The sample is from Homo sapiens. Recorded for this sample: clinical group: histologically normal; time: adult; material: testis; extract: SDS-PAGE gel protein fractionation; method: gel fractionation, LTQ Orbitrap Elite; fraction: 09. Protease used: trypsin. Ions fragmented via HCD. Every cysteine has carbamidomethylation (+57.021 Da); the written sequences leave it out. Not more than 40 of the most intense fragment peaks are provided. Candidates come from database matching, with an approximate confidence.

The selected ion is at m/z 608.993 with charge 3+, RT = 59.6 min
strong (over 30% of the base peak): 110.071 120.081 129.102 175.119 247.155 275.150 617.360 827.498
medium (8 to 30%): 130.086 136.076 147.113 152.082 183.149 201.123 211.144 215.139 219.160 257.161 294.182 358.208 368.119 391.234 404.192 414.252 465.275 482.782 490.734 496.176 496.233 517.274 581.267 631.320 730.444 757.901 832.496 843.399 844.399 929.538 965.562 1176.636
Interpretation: [Acetyl]-HLEINPDHPIVETLR, 0.90
Mods: acetylation on the N-terminus
Formula: C81H129N23O25
Monoisotopic mass: 1823.9530 Da
Share of listed intensity explained: 56%
Bond coverage: 6 of 14
Protein: Heat shock protein HSP 90-beta (HSP90AB1, P08238)
Taxon: Homo sapiens
Precursor neutral mass: 1823.957 Da
Order not shown by the fragments: H1-N5, P6-D7, V11-L14
Assignments: 175.119 -> y1; 617.360 -> y5; 730.444 -> y6; 827.498 -> y7; 414.252 -> y7++; 482.782 -> y8++; 1176.636 -> y10; 757.901 -> y13-H2O++; 275.150 -> b2-H2O; 404.192 -> b3-H2O; 517.274 -> b4-H2O; 631.320 -> b5-H2O; 843.399 -> b7-H2O; 490.734 -> b8-H2O++; 152.082 -> a1; 183.149 -> int PI-CO; 211.144 -> int PI; 215.139 -> int TL; 110.071 -> imm. H; 844.399 -> b7-H2O iso1